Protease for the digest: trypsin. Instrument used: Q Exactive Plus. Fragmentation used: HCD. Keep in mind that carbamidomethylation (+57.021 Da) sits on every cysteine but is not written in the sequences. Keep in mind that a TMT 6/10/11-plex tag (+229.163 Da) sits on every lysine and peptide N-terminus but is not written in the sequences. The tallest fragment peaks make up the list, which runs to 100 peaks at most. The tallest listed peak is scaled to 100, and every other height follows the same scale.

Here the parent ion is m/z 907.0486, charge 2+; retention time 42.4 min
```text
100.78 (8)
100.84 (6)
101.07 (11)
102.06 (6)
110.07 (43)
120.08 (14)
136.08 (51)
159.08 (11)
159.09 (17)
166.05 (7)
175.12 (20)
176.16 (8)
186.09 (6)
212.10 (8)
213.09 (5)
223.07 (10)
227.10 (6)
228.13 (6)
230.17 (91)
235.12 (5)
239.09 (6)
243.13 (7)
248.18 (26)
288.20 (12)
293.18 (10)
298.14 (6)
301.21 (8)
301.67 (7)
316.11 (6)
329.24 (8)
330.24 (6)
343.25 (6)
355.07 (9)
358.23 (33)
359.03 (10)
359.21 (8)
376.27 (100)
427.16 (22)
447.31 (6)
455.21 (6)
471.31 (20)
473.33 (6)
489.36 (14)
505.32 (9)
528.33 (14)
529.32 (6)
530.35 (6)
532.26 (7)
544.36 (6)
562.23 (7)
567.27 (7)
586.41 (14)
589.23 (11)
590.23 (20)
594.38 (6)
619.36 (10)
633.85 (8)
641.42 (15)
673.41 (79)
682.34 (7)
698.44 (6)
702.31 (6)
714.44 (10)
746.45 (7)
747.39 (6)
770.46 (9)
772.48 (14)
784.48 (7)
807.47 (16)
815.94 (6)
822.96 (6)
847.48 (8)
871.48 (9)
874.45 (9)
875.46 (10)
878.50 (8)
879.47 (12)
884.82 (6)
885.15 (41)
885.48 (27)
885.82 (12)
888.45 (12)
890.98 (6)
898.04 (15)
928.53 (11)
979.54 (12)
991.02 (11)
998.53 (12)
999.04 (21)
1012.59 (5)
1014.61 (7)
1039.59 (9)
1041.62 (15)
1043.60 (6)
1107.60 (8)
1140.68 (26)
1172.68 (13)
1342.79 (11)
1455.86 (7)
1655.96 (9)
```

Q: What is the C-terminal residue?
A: The residue is lysine (K).

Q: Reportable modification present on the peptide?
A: No, none.

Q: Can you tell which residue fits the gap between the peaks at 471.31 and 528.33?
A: The difference is 57.02, which corresponds to glycine (G), residue mass 57.02.

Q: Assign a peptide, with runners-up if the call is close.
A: QLGLGTEIVPAEK (99%)

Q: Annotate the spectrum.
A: 376.27: y(1); 230.17: intact tag; 673.41: y(4); 358.23: b(1); 1140.68: b(9); 471.31: b(2); 1041.62: b(8); 898.04: precursor-H2O++; 641.42: b(4); 772.48: y(5); 528.33: b(3); 1172.68: y(9); 1342.79: y(11); 928.53: b(7); 101.07: imm. Q; 505.32: y(2); 1455.86: y(12); 1014.61: y(7); 698.44: b(5); 228.13: int(GLG); 330.24: a(1); 298.14: int(PAE); 102.06: imm. E

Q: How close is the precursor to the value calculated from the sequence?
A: Compared with the calculated m/z (907.0454), the error amounts to +3.5 ppm.

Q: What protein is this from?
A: Plasma-membrane proton-efflux P-type ATPase (E8L03_08600, A0ABX6NEG7), residues 498 to 510; it is shared, with other genes numbering 1.